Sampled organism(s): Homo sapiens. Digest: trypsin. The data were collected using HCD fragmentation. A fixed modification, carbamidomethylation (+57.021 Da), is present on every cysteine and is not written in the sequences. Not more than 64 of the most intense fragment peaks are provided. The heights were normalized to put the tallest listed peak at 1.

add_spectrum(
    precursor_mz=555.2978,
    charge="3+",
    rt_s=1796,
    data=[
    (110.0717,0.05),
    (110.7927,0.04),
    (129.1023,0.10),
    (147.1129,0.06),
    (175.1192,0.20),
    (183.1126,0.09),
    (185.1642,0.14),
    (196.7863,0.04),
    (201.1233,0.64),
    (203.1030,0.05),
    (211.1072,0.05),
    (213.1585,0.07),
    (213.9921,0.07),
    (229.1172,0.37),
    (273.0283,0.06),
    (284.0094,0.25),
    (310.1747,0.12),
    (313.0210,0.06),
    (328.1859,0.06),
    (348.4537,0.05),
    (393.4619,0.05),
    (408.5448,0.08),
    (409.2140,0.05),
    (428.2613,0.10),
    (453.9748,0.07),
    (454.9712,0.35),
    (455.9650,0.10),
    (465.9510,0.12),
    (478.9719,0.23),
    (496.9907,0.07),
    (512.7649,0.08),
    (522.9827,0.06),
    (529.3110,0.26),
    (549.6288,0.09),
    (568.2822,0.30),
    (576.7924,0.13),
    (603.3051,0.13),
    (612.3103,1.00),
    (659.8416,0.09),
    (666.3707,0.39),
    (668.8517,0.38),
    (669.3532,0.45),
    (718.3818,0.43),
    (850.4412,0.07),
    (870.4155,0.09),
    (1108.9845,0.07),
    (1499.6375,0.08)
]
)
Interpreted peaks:
175.1192 → y1+
428.2613 → y4+
529.3110 → y5+
666.3707 → y6+
512.7649 → y9++
576.7924 → y10++
612.3103 → y11++
668.8517 → y12++
718.3818 → y13++
229.1172 → b2+
328.1859 → b3+
870.4155 → b8+
568.2822 → b10++
603.3051 → y11-H2O++
659.8416 → y12-H2O++
211.1072 → b2-H2O+
310.1747 → b3-H2O+
201.1233 → a2+
549.6288 → precursor-NH3+++
185.1642 → internal VI-CO
213.1585 → internal VI
110.0717 → immonium H
669.3532 → y12++ isotope
Best hit: EVVIAQN[+0.9840]DKHTGPVR (85%); alternatively EVVIAQ[+0.9840]NDKHTGPVR (15%)
Modifications: deamidation on N7; Formula: C71H118N22O24; Calculated monoisotopic mass: 1662.8689 Da; Intensity explained: 71%; Source protein: Protein transport protein Sec31A (SEC31A, O94979); Location: 112-126; Taxon: Homo sapiens; Order not shown by the fragments: E1-V2, N7-D8, G12-V14